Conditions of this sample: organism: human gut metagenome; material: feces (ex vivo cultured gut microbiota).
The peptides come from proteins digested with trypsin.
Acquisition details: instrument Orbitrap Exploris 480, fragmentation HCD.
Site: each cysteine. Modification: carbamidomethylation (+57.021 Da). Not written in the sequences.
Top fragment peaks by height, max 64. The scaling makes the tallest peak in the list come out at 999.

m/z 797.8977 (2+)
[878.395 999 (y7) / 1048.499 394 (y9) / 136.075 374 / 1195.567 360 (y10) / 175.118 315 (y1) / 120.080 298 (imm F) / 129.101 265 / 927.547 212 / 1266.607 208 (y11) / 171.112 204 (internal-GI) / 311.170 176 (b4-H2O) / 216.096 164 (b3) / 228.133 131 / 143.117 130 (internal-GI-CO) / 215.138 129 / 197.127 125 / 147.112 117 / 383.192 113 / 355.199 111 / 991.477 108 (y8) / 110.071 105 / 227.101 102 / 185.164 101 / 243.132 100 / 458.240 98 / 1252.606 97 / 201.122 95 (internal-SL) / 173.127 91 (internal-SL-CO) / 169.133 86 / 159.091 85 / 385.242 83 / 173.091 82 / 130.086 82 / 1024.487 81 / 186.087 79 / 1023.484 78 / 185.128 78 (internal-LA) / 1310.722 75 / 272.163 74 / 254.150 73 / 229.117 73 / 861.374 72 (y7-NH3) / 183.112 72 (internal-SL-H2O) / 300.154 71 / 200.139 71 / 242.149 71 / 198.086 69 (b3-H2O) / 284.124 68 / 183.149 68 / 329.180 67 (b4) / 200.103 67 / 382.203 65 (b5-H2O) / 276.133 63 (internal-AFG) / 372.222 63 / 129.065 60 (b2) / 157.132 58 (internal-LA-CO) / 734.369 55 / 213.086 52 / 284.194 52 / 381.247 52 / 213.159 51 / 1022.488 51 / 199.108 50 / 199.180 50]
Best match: GASLAFGIPFTENDR (99%)
Formula: C71H107N19O23
Monoisotopic mass: 1593.7787 Da
Explained intensity: 51%
Neutral mass: 1593.781 Da
Order taken from the database: G1-A2, P9-D14